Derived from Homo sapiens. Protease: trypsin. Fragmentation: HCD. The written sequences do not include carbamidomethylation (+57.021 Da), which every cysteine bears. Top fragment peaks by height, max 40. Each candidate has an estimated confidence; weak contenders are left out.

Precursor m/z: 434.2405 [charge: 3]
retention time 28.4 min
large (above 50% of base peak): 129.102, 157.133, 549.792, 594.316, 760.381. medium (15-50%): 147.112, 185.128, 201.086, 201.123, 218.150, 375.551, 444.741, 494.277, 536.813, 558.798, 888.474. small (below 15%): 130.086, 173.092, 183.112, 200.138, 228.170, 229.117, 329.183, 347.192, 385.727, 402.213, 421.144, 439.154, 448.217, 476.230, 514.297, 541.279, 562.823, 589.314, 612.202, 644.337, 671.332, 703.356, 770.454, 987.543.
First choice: LAEVKGNLEEAK (99%)
Formula: C56H97N15O20; Calculated monoisotopic mass: 1299.7034 Da; Error: -2.9 ppm; Matched intensity: 82%; Protein: Tetratricopeptide repeat protein 7A (TTC7A, Q9ULT0); Organism: Homo sapiens; Order not fixed by the main ion series: none
Interpreted peaks:
129.102 → y1-H2O
130.086 → y1-NH3
147.112 → y1
157.133 → a2
173.092 → int. AE-CO
185.128 → b2
200.138 → y2-H2O
201.086 → int. AE
201.123 → y2-NH3
218.150 → y2
228.170 → int. VK
229.117 → int. EV
329.183 → y3-H2O
347.192 → y3
444.741 → y8^2
476.230 → y4
494.277 → y9^2
549.792 → y10-H2O^2
558.798 → y10^2
589.314 → y5
594.316 → y11^2
703.356 → y6
760.381 → y7
888.474 → y8
987.543 → y9